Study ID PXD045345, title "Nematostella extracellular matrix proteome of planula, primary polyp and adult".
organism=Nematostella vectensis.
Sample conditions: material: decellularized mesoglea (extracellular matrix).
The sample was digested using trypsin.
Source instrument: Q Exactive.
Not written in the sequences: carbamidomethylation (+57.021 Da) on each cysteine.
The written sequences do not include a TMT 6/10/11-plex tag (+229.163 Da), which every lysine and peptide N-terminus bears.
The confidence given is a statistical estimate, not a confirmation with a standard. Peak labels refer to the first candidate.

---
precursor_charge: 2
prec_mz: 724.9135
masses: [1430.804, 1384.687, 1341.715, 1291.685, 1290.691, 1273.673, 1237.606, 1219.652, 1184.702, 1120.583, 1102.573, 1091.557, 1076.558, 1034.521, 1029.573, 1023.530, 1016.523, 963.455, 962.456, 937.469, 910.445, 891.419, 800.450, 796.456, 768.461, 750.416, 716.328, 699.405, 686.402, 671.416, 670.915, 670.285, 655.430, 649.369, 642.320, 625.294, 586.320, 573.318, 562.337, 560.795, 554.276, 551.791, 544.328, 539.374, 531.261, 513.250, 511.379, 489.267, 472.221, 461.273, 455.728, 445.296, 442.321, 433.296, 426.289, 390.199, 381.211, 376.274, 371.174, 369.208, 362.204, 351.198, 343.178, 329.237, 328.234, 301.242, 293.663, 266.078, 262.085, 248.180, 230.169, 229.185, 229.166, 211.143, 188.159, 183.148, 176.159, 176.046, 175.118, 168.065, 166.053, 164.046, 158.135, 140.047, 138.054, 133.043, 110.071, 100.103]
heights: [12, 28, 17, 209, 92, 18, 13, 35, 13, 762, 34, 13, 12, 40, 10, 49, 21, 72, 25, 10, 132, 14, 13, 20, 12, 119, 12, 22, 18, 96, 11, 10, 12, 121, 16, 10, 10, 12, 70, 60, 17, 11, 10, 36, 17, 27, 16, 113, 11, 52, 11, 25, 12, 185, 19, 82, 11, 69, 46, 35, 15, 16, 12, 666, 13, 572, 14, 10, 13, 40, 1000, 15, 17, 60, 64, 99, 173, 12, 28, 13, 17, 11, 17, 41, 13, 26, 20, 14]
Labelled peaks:
- 376.274: y1
- 433.296: y2
- 562.337: y3
- 649.369: y4
- 750.416: y5
- 910.445: y6
- 455.728: y6^2
- 1023.530: y7
- 1120.583: y8
- 560.795: y8^2
- 329.237: b1
- 426.289: b2
- 539.374: b3
- 699.405: b4
- 800.450: b5
- 1016.523: b7
- 544.328: y3-18
- 1102.573: y8-18
- 551.791: y8-18^2
- 301.242: a1
- 511.379: a3
- 183.148: int(PL-28)
- 211.143: int(PL)
- 262.085: int(CT)
- 371.174: int(PLC)
- 472.221: int(PLCT)
- 133.043: imm C(cam)
- 230.169: whole tag
Proposed peptides:
1. VPLCTSEGK (confident, 99%)
Chemical formula: C57[13C]8H111N13[15N]2O19S
Calculated monoisotopic mass: 1447.8110 Da
Error: +1.0 ppm
Bonds covered: 8 of 8
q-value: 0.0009
Protein: Thyroglobulin type-1 domain-containing protein (NEMVEDRAFT_v1g113598, A7SCV6)
Peptide ends: one end was not made by the enzyme